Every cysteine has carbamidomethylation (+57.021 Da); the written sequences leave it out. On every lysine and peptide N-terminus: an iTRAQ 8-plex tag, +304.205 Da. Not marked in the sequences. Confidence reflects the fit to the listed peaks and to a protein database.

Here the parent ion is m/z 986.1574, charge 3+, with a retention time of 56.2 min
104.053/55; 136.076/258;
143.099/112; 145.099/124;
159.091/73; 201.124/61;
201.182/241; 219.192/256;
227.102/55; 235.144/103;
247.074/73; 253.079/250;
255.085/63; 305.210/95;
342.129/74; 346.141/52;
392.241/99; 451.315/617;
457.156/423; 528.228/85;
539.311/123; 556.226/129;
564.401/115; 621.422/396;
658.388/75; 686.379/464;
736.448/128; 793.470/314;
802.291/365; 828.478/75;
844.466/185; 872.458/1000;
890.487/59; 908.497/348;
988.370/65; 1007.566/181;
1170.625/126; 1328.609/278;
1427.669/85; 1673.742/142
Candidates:
#1 SFFWPEDDVMDIYVDGN(+0.98)GIK	0.99
Modified residues: deamidation on N17; Molecular formula: C122[13C]14H198N28[15N]2O41S; Calculated mass: 2955.4462 Da; Error: +1.4 ppm; Intensity explained: 77%; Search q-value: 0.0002; Stretches of unproven order: P5-D8, M10-D11
Assigned peaks:
  104.053 M immonium
  136.076 Y immonium
  159.091 W immonium
  227.102 PE internal
  247.074 MD internal
  305.210 intact tag
  342.129 PED internal
  346.141 DVM internal
  392.241 b1
  451.315 y1
  457.156 PEDD internal
  539.311 b2
  556.226 PEDDV internal
  564.401 y2
  621.422 y3
  658.388 a3
  686.379 b3
  736.448 y4
  793.470 y5
  844.466 a4
  872.458 b4
  890.487 y6-H2O
  908.497 y6
  1007.566 y7
  1170.625 y8
  1328.609 b8
  1427.669 b9
  1673.742 b11

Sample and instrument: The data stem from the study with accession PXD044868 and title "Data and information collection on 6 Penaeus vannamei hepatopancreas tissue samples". The sample originates from Penaeus vannamei. Sample details: material: hepatopancreas; treatment: white spot syndrome virus infection; time: 12 h post infection. Proteolysis was carried out with trypsin. Spectrometer: Q Exactive HF.